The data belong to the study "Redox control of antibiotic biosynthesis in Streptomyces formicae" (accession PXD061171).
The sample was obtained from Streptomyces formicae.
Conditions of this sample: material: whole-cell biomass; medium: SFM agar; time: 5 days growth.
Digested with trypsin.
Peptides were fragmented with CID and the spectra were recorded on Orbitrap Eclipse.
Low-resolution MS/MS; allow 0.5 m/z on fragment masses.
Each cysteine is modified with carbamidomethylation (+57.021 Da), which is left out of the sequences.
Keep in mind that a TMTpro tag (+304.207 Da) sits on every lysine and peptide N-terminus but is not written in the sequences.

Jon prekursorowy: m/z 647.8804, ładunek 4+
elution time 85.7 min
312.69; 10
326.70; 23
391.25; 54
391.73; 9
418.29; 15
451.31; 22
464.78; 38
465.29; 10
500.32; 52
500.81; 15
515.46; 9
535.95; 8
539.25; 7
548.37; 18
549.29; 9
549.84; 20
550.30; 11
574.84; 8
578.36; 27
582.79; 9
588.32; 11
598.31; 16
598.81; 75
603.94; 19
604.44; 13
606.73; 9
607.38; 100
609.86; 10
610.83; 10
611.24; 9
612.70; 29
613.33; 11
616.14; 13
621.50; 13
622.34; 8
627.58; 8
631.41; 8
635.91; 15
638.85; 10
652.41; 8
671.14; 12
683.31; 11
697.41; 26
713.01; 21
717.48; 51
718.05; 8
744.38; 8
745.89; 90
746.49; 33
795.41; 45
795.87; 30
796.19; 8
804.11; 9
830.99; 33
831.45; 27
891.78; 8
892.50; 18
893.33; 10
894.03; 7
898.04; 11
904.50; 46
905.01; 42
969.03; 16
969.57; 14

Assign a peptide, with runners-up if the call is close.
{"LPHEFAVGPLLRPEGNVLAVR": 0.99}

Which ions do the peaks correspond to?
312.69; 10 [?]
326.70; 23 [b3++]
391.25; 54 [b4++]
391.73; 9 [?]
418.29; 15 [b1]
451.31; 22 [?]
464.78; 38 [b5++]
465.29; 10 [?]
500.32; 52 [b6++]
500.81; 15 [?]
515.46; 9 [b2]
535.95; 8 [?]
539.25; 7 [y5-H2O]
548.37; 18 [?]
549.29; 9 [?]
549.84; 20 [b7++]
550.30; 11 [?]
574.84; 8 [?]
578.36; 27 [b8++ or b13+++]
582.79; 9 [?]
588.32; 11 [?]
598.31; 16 [?]
598.81; 75 [?]
603.94; 19 [?]
604.44; 13 [?]
606.73; 9 [?]
607.38; 100 [?]
609.86; 10 [?]
610.83; 10 [?]
611.24; 9 [?]
612.70; 29 [y11++]
613.33; 11 [?]
616.14; 13 [?]
621.50; 13 [?]
622.34; 8 [?]
627.58; 8 [?]
631.41; 8 [?]
635.91; 15 [?]
638.85; 10 [?]
652.41; 8 [b3]
671.14; 12 [?]
683.31; 11 [b10++]
697.41; 26 [?]
713.01; 21 [?]
717.48; 51 [y13++]
718.05; 8 [?]
744.38; 8 [?]
745.89; 90 [y14++]
746.49; 33 [?]
795.41; 45 [y15++]
795.87; 30 [?]
796.19; 8 [?]
804.11; 9 [?]
830.99; 33 [y16++]
831.45; 27 [?]
891.78; 8 [?]
892.50; 18 [?]
893.33; 10 [?]
894.03; 7 [?]
898.04; 11 [?]
904.50; 46 [y17++]
905.01; 42 [?]
969.03; 16 [y18++]
969.57; 14 [?]

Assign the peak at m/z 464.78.
What appears at m/z 464.78 is b5++, namely the first 5 residues (LPHEF), charge 2+.

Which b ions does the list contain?
b1, b2, b3, b4, b5, b6, b7 and b10.

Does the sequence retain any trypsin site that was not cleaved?
None present.

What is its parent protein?
Beta-galactosidase (KY5_6360c, A0A291QIJ0), residues 156 to 176.